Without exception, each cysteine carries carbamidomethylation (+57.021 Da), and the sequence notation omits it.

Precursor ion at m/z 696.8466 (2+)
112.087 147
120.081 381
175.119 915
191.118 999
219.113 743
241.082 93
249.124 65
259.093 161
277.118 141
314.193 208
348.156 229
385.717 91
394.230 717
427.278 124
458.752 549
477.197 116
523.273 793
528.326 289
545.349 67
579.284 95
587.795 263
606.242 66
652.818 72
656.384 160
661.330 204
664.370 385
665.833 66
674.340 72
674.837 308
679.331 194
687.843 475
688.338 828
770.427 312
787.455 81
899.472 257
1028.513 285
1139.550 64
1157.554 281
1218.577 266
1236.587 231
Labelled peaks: imm. R-NH3 = 112.09 | imm. F = 120.08 | y_1 = 175.12 | a_2 = 191.12 | b_2 = 219.11 | int EE-H2O = 241.08 | int FE-CO = 249.12 | int EE = 259.09 | int FE = 277.12 | y_2-NH3 = 314.19 | b_3 = 348.16 | y_6-NH3 2+ = 385.72 | y_6 2+ = 394.23 | y_3-NH3 = 427.28 | y_7 2+ = 458.75 | b_4 = 477.20 | y_8 2+ = 523.27 | y_4-NH3 = 528.33 | y_4 = 545.35 | y_9-NH3 2+ = 579.28 | y_9 2+ = 587.80 | b_5 = 606.24 | y_10-NH3 2+ = 652.82 | y_5-NH3 = 656.38 | y_10 2+ = 661.33 | p-H2O 2+ = 687.84 | p-NH3 2+ = 688.34 | y_6-NH3 = 770.43 | y_6 = 787.46 | y_7-NH3 = 899.47 | y_8-NH3 = 1028.51 | y_9-NH3 = 1157.55 | b_10 = 1218.58
Likeliest peptide: AFEEENQTIRR [0.99]
Modifications: none | Precursor error: -0.5 ppm | Matched intensity: 89% | Bond coverage: 7 of 10 | Measured neutral mass: 1391.679 Da | Residues whose order the peaks leave open: N6-Q7, T8-R10

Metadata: Conditions of this sample: run type: standard. Fragmentation was done with HCD. Origin: chemical peptide synthesis.